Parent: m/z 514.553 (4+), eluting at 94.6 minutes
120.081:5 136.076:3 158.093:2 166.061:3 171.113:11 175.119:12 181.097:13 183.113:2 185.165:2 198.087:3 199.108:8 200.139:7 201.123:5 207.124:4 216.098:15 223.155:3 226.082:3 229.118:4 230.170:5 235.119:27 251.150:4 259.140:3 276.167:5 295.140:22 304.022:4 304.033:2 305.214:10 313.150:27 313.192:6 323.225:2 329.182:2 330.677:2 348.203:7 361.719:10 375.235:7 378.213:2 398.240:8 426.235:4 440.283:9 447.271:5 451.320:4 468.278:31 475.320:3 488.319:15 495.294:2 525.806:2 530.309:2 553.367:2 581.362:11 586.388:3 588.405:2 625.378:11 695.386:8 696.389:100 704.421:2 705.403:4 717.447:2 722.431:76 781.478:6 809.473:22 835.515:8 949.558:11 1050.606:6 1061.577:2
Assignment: (+304.21)-YIDLVPTNLPHLVTR (confidence 99%)
Modified residues: a TMTpro tag on the N-terminus | Formula: C89[13C]7H156N22[15N]2O25 | Theoretical neutral mass: 2054.1849 Da | Matched intensity: 88% | Cleavages seen: 13 of 14 | Protein: Cytochrome P450 2C11 (Cyp2c11, P08683) | Location: 358-372 | Taxon: Rattus norvegicus | Precursor neutral mass: 2054.183 Da | Order not shown by the fragments: V5-P6
Peak labels:
mz,ion
136.08,imm Y
158.09,y1-NH3
171.11,int(PT-CO)
175.12,y1
181.10,int(PT-H2O)
183.11,int(VT-H2O)
198.09,int(TN-H2O)
199.11,int(PT)
201.12,int(VT)
207.12,int(PH-CO)
216.10,int(TN)
223.16,int(HL-CO)
229.12,int(ID)
235.12,int(PH)
251.15,int(HL)
259.14,y2-NH3
276.17,y2
295.14,int(PTN-H2O)
305.21,whole tag
313.15,int(PTN)
313.19,y5++
329.18,int(TNL)
348.20,int(LPH)
361.72,y6++
375.24,y3
426.24,int(PTNL)
440.28,a1
447.27,int(PHLV)
468.28,b1
488.32,y4
525.81,y9++
553.37,a2
581.36,b2
625.38,y5
696.39,b3
704.42,y6-H2O
705.40,y6-NH3
722.43,y6
781.48,a4
809.47,b4
835.52,y7
949.56,y8
1050.61,y9

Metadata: Source species: Rattus norvegicus. Tissue lysed in RIPA buffer with inhibitors; SP3 digestion with trypsin; TMTpro 16-plex labelling; two fractions; nano-LC (UltiMate 3000, NanoMate ESI) on Q Exactive HF, top-15 data-dependent acquisition. Enzyme: trypsin. The measurements used Q Exactive HF as the mass spectrometer and HCD for fragmentation.